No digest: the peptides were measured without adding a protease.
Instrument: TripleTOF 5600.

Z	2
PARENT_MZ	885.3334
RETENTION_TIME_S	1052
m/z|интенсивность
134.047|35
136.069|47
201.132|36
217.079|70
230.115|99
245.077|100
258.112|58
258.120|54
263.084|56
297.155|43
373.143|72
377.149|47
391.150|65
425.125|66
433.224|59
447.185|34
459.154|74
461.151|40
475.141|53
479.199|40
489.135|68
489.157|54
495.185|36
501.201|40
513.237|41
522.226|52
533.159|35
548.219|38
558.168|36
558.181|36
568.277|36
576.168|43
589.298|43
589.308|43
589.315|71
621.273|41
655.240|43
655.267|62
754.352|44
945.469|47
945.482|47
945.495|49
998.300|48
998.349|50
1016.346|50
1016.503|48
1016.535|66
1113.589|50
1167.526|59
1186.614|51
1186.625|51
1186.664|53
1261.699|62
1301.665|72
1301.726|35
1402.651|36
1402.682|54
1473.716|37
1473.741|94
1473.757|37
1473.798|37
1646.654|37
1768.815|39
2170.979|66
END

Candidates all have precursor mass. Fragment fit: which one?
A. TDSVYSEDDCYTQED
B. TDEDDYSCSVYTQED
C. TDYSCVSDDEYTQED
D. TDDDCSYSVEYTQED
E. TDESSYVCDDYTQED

Answer: B

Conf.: secure
Interpreted peaks: 134.047 (y1); 217.079 (b2); 245.077 (y2-H2O); 263.084 (y2); 373.143 (y3-H2O); 377.149 (internal-SCSV); 391.150 (y3); 461.151 (b4); 475.141 (internal-DEDD); 522.226 (internal-YTQE); 558.168 (b5-H2O); 576.168 (b5); 655.267 (y5); 754.352 (y6); 998.300 (b9-H2O); 1016.346 (b9)